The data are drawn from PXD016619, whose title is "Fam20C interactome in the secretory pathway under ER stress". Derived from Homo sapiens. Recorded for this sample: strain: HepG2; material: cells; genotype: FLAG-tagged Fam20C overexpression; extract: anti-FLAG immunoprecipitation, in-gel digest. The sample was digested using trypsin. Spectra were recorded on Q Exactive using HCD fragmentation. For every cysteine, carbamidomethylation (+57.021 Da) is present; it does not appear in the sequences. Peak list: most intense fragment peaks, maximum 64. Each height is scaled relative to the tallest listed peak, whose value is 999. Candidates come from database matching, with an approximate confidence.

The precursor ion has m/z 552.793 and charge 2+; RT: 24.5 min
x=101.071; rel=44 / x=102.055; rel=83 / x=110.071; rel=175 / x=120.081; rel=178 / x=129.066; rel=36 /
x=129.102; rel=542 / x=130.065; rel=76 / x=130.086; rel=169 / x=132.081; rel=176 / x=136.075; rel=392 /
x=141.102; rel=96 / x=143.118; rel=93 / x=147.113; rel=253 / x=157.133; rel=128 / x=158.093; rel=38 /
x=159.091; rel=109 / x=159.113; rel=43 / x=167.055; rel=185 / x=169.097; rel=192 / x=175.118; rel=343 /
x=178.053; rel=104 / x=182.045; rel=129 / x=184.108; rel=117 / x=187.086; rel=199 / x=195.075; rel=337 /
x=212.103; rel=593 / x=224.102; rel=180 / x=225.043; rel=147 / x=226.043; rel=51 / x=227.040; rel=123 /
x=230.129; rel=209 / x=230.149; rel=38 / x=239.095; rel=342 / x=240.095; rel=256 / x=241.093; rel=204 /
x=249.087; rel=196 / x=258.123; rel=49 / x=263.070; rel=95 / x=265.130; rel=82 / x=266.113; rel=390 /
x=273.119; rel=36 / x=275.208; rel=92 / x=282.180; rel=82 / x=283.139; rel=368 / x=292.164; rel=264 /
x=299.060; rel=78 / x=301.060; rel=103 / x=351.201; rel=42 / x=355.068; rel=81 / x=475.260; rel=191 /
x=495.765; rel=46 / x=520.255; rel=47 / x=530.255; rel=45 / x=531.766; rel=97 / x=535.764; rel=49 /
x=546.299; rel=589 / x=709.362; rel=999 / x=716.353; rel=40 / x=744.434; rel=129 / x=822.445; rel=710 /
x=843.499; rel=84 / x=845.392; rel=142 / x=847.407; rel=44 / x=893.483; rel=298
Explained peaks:
175.118	y1
475.260	y4
546.299	y5
709.362	y6
822.445	y7
893.483	y8
212.103	b2
283.139	b3
158.093	y1-NH3
195.075	b2-NH3
265.130	b3-H2O
266.113	b3-NH3
184.108	a2
141.102	int. PA-CO
169.097	int. PA
273.119	int. ASN
282.180	int. PAL
136.075	imm. Y
Sequence: NPALYASNVR
Assignment confidence: 99%
Modifications: none
Matched intensity: 49%
Bonds covered: 6 of 9
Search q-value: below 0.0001
Protein: Lysophosphatidylcholine acyltransferase 1 (LPCAT1, Q8NF37)
Position in protein: 286-295